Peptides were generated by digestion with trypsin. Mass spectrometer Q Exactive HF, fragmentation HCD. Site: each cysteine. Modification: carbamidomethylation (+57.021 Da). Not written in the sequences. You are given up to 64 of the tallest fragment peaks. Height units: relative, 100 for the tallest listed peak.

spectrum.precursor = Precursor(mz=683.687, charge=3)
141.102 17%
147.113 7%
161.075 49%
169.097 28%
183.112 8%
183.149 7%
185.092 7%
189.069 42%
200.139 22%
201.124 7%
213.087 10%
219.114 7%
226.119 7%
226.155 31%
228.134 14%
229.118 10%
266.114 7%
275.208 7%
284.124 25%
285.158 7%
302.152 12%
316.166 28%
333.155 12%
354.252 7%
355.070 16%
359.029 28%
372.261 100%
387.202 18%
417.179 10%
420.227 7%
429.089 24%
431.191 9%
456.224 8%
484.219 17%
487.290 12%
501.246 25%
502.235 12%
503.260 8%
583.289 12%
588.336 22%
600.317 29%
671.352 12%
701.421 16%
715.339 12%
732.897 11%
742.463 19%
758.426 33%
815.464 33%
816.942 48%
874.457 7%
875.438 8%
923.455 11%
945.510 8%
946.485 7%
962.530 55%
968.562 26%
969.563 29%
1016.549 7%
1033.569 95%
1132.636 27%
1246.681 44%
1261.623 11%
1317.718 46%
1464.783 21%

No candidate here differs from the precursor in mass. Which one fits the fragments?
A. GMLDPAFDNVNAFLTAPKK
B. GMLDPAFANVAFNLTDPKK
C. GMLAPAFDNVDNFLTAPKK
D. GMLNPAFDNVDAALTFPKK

Answer B: GMLDPAFANVAFNLTDPKK. Count the b and y ions that match: 11 for A, 19 for B, 9 for C and 6 for D.

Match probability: 99%
Assignments: [(147.113, "y1 +K"), (275.208, "y2 +K"), (372.261, "y3 +P"), (487.290, "y4 +D"), (588.336, "y5 +T"), (701.421, "y6 +L"), (815.464, "y7 +N"), (962.530, "y8 +F"), (1033.569, "y9 +A"), (1132.636, "y10 +V"), (1246.681, "y11 +N"), (1317.718, "y12 +A"), (1464.783, "y13 +F"), (732.897, "y13++"), (816.942, "y15++ +PA"), (874.457, "y16++ +D"), (189.069, "b2 +GM"), (302.152, "b3 +L"), (417.179, "b4 +D"), (354.252, "y3-H2O"), (945.510, "y8-NH3"), (1016.549, "y9-NH3"), (161.075, "a2"), (141.102, "int(PA-CO)"), (169.097, "int(PA)"), (185.092, "int(DP-CO)"), (200.139, "int(NL-CO)"), (201.124, "int(LD-CO)"), (213.087, "int(DP)"), (219.114, "int(AF)"), (226.155, "int(PK)"), (228.134, "int(NL)"), (229.118, "int(LD)"), (284.124, "int(DPA)"), (285.158, "int(ANV)"), (316.166, "int(PAF)"), (333.155, "int(FAN)"), (387.202, "int(PAFA)"), (431.191, "int(DPAF)"), (501.246, "int(PAFAN)"), (600.317, "int(PAFANV)")]